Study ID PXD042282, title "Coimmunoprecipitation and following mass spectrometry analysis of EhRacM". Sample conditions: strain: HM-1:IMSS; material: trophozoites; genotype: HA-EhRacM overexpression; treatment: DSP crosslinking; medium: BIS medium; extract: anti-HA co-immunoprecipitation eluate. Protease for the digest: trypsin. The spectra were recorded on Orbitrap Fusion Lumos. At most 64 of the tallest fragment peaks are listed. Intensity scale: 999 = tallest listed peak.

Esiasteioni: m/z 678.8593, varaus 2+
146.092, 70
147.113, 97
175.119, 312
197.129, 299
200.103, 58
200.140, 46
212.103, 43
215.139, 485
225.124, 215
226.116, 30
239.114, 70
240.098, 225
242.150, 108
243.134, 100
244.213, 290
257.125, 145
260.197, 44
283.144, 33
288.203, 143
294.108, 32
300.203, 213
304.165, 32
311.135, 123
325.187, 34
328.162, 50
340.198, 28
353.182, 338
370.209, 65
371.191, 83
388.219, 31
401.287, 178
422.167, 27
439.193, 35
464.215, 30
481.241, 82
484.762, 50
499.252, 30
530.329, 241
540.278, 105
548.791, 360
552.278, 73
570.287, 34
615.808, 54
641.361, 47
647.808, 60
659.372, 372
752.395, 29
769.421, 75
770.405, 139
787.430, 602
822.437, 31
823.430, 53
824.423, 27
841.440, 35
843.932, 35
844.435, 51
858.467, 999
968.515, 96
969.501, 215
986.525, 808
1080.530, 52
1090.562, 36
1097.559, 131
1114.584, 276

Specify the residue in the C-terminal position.
Arginine, i.e. R.

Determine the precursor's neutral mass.
It is 1355.704 Da, since (m/z − 1.00728) × 2 gives that value.

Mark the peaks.
  175.12 y(1) +R
  288.20 y(2) +L
  401.29 y(3) +L
  530.33 y(4) +E
  659.37 y(5) +E
  787.43 y(6) +Q
  858.47 y(7) +A
  986.53 y(8) +Q
  1114.58 y(9) +Q
  243.13 b(2) +EL
  371.19 b(3) +Q
  499.25 b(4) +Q
  570.29 b(5) +A
  641.36 y(5)-H2O
  769.42 y(6)-H2O
  770.41 y(6)-NH3
  841.44 y(7)-NH3
  968.52 y(8)-H2O
  969.50 y(8)-NH3
  484.76 y(8)-H2O^2
  1097.56 y(9)-NH3
  548.79 y(9)-H2O^2
  225.12 b(2)-H2O
  353.18 b(3)-H2O
  481.24 b(4)-H2O
  552.28 b(5)-H2O
  215.14 a(2)
  200.10 internal-QA
  242.15 internal-LQ
  257.13 internal-QQ
  328.16 internal-QQA
  370.21 internal-LQQ

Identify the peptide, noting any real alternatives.
ELQQAQEELLR
Confidence: very high
Also possible: none found

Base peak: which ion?
m/z 858.467 is y(7): the last 7 residues (AQEELLR), charge 1+.